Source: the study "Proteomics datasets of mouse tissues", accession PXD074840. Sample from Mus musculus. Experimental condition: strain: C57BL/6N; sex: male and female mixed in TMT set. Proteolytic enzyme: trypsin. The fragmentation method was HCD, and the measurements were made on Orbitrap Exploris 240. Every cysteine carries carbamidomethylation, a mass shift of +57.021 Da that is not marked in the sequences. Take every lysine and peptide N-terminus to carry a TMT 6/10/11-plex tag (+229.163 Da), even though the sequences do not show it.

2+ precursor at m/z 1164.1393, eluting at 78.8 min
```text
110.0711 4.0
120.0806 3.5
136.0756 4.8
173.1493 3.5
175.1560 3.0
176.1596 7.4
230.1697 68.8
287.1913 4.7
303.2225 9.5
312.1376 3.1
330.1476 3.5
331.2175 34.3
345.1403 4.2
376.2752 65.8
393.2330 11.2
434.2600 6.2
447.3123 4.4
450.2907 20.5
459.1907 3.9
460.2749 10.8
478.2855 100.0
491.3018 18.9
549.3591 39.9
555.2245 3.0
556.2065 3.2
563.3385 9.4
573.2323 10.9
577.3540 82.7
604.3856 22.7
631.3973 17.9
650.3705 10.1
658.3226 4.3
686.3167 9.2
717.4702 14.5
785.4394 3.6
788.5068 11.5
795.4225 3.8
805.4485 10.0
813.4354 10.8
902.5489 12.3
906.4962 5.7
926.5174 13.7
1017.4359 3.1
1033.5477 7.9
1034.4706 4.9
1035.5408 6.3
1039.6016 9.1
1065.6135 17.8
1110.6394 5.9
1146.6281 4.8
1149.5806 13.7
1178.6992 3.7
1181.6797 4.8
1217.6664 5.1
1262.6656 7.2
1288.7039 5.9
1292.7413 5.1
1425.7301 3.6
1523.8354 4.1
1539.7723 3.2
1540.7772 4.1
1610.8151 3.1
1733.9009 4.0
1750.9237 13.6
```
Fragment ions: y1 +K (376.28), y2 +D (491.30), y3 +I (604.39), y4 +I (717.47), y5 +A (788.51), y6 +N (902.55), y7 +Y (1065.61), y8 +I (1178.70), y9 +N (1292.74), y13 (1750.92), b1 +T (331.22), b2 +F (478.29), b3 +V (577.35), b5 +PM (805.45), b6 +T (906.50), b7 +E (1035.54), b8 +N (1149.58), b9 +I (1262.67), b10 +Y (1425.73), b11 +N (1539.77), b12 +A (1610.82), y13-NH3 (1733.90), b2-H2O (460.27), a1 (303.22), a2 (450.29), a3 (549.36), internal-PMT-H2O (312.14), internal-PMT (330.15), internal-TEN (345.14), internal-PMTE (459.19), internal-PMTEN (573.23), internal-PMTENI (686.32), imm F (120.08), imm Y (136.08), tag ion (230.17), b11+i (1540.78)
Leading candidate: TFVPMTENIYNAIIDK
Chance of being right: 99%
Competing matches: -
Elemental formula: C101[13C]8H173N21[15N]2O30S; Monoisotopic mass: 2326.2649 Da; Intensity explained: 78%; Bonds covered: 14 of 15; From protein: Long-chain fatty acid transport protein 2 (Slc27a2, O35488); Organism: Mus musculus; Observed mass: 2326.264 Da; Stretches of unproven order: P4-M5